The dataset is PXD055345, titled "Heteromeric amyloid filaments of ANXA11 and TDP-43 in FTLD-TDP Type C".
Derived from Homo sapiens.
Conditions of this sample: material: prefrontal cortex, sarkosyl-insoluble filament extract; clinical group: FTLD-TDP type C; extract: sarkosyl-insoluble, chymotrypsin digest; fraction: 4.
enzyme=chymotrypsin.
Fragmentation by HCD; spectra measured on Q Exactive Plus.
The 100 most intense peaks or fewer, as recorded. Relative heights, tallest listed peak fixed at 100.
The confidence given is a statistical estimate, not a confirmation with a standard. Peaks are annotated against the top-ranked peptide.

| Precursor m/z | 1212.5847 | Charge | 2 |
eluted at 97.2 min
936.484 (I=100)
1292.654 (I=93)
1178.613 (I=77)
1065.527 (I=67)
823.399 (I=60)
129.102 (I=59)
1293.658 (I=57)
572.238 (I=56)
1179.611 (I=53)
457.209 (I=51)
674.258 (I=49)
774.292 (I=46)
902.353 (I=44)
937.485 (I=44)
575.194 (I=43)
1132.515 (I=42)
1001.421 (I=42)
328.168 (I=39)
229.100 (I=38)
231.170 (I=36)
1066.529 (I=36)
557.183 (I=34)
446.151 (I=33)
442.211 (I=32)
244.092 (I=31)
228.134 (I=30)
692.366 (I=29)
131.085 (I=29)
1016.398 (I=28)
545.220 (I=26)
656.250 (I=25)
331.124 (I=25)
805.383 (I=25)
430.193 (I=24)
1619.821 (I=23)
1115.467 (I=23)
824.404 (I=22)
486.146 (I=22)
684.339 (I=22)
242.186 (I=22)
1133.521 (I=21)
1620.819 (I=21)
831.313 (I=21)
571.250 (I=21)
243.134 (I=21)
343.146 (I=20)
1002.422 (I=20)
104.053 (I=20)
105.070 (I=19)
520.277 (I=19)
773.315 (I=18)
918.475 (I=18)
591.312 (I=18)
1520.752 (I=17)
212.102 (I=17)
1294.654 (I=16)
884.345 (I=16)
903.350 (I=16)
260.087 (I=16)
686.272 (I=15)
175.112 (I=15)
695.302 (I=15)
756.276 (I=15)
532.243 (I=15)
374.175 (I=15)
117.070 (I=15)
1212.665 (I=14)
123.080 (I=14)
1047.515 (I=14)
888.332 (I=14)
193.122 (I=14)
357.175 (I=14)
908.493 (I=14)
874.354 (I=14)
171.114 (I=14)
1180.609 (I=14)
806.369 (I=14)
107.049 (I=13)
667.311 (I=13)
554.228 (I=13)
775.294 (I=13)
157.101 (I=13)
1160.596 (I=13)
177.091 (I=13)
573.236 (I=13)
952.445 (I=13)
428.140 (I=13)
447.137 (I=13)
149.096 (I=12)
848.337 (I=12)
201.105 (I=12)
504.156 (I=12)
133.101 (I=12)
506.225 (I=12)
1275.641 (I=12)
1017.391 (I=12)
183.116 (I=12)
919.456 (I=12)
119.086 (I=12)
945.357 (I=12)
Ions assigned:
mz,ion
231.17,y2 +VL
1132.52,y11
242.19,b2 +LK
520.28,b4 +YD
591.31,b5 +A
692.37,b6 +T
823.40,b7 +M
936.48,b8 +I
1065.53,b9 +E
1178.61,b10 +I
1292.65,b11 +N
1520.75,b13 +PM
1619.82,b14 +V
805.38,b7-H2O
806.37,b7-NH3
918.48,b8-H2O
919.46,b8-NH3
1047.52,b9-H2O
1160.60,b10-H2O
1275.64,b11-NH3
908.49,a8
228.13,int. GAV
244.09,int. DGA
260.09,int. SDG
328.17,int. PMV
331.12,int. SDGA
357.18,int. EIN
374.18,int. MIE
442.21,int. NPMV
447.14,int. EDSD
457.21,int. PMVE
572.24,int. PMVED
104.05,M immonium
573.24,int. PMVED+i
824.40,b7+i
937.49,b8+i
1066.53,b9+i
1133.52,y11+i
1179.61,b10+i
1180.61,b10+2i
1293.66,b11+i
1294.65,b11+2i
1620.82,b14+i
Rank 1: LKYDATMIEINPMVEDSDGAVL
Confidence in the match: firm, 99%
Mods: none; Mass error: -2.1 ppm; Intensity explained: 54%; Backbone bonds with an ion: 12 of 21; Protein's organism: Homo sapiens; Residues whose order the peaks leave open: L1-K2, Y3-D4, P12-M13, E15-A20, V21-L22